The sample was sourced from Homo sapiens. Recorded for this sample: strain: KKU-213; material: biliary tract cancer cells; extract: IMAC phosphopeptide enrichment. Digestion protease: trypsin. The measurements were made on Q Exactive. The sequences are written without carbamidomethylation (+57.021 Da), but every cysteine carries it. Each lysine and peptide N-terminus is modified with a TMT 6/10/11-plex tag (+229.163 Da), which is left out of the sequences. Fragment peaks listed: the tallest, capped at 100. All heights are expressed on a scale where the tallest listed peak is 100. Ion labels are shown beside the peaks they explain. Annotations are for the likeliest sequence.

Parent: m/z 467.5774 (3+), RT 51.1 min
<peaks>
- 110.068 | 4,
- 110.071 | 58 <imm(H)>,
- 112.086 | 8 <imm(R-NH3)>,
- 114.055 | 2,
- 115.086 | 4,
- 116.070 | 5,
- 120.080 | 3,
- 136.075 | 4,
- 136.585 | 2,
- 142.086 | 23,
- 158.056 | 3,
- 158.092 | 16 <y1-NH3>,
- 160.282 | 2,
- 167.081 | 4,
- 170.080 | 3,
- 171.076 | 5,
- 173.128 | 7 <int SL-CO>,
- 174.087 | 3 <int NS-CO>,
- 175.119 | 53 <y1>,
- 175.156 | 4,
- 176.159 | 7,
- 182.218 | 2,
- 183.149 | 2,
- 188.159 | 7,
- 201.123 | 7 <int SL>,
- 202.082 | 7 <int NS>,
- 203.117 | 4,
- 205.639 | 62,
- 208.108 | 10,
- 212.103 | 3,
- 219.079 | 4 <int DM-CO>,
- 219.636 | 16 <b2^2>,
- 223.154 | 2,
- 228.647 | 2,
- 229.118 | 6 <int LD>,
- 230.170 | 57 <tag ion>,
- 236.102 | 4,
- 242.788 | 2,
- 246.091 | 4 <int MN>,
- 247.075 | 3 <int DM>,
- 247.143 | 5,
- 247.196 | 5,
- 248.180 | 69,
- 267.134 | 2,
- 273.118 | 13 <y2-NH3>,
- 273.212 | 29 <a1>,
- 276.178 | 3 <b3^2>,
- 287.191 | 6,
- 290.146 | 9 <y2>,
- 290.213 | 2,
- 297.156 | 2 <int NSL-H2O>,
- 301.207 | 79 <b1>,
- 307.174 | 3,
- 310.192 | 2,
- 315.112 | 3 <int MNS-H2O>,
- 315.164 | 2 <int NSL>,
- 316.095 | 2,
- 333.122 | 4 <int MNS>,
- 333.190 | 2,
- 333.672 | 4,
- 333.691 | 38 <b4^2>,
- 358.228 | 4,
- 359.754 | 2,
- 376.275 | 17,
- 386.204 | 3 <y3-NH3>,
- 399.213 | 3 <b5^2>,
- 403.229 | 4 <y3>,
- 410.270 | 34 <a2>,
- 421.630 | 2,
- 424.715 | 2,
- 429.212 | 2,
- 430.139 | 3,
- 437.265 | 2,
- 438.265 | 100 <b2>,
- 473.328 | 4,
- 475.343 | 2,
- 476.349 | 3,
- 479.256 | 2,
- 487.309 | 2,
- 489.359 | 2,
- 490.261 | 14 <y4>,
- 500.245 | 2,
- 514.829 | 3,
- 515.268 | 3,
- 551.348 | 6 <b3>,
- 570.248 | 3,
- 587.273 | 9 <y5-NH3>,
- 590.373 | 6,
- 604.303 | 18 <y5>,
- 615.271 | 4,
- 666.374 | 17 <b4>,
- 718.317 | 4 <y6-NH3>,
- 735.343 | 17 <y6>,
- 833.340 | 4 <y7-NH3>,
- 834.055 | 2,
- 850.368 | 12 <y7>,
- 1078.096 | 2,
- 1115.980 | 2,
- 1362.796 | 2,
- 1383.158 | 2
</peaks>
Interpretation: AHLDMNSLDR [0.99]
Precursor error: +1.6 ppm
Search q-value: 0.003
Residues the ladder does not order: none